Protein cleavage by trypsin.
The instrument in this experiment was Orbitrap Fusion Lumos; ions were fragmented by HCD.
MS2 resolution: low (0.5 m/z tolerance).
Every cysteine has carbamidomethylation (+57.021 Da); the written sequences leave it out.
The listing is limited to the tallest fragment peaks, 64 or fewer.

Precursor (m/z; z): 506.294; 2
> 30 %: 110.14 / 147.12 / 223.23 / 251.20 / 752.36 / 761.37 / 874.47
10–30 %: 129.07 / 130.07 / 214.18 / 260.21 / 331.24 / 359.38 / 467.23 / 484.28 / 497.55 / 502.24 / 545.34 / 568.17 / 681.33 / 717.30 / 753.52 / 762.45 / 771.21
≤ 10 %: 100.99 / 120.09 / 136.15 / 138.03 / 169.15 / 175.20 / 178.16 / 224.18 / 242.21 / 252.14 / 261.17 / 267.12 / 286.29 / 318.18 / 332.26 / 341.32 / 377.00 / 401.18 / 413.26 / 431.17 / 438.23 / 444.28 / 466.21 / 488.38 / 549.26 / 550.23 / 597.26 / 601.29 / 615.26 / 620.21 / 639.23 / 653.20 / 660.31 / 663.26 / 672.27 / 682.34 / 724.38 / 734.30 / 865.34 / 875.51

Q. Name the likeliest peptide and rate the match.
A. HITDTLALK
Probability correct: 99%

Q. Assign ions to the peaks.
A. y7 at 761.37, a2 at 223.23, b2 at 251.20, b7 at 752.36, y1 at 147.12, y8 at 874.47, y1-H2O at 129.07, y7 M+1 at 762.45, y2 at 260.21, b6 at 681.33, p-H2O²⁺ at 497.55, y5 at 545.34, y3 at 331.24, b5 at 568.17, b7 M+1 at 753.52, b4 at 467.23, y2-H2O at 242.21, y8 M+1 at 875.51, b6-H2O at 663.26, b8 at 865.34, a7 at 724.38, b7-H2O at 734.30, y6 at 660.31, y4 at 444.28, b6 M+1 at 682.34